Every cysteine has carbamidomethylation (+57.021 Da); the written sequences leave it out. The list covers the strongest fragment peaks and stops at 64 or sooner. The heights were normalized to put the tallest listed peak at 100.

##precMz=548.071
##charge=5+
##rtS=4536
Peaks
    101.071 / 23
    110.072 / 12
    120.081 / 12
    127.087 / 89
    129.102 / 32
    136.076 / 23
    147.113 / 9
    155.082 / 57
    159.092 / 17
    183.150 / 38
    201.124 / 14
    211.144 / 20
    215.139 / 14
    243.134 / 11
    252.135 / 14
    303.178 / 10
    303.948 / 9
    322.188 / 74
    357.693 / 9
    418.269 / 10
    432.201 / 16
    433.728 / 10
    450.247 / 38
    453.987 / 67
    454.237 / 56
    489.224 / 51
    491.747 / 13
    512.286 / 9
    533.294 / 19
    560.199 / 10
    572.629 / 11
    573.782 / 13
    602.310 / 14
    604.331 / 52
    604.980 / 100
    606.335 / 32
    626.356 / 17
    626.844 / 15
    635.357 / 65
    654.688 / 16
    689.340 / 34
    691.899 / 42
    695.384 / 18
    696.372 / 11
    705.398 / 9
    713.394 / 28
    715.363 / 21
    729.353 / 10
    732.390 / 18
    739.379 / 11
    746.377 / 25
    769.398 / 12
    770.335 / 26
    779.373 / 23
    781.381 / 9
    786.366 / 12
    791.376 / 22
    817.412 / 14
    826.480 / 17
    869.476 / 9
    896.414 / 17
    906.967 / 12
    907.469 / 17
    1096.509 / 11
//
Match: GPPLWEEDPGAKDVVHIDSEKDFR
Estimated confidence: 90%
Modified residues: none | Calculated mass: 2735.3191 Da | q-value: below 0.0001 | Source protein: Protein disulfide-isomerase A5 (Pdia5, Q921X9) | Protein positions: 138-161 | Species: Mus musculus | Order not shown by the fragments: G1-P2, E6-D8, G10-V15, H16-I17, S19-D22, F23-R24
Ions assigned:
immonium H 110.072
immonium F 120.081
a2+ 127.087
b2+ 155.082
immonium W 159.092
b3+ 252.135
y2+ 322.188
internal-WEED 560.199
y15+++ 572.629
y9++ 573.782
y16+++ 604.980
y19+++ 729.353
internal-PLWEED 770.335
y6+ 781.381
y20+++ 791.376
y7+ 896.414
y16++ 906.967
y16++ isotope 907.469
Another precursor seems to contribute: QRLDISIQSLGPCR (3+), giving y3+ 432.201, y4+ 489.224, y5+ 602.310, y6+ 689.340, b6+ 713.394, b7+ 826.480

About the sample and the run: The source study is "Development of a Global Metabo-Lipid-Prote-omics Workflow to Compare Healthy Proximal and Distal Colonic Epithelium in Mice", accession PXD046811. Origin (species): Mus musculus. Cleavage enzyme: trypsin. The mass spectrometer used was Q Exactive HF-X, with HCD as the fragmentation method.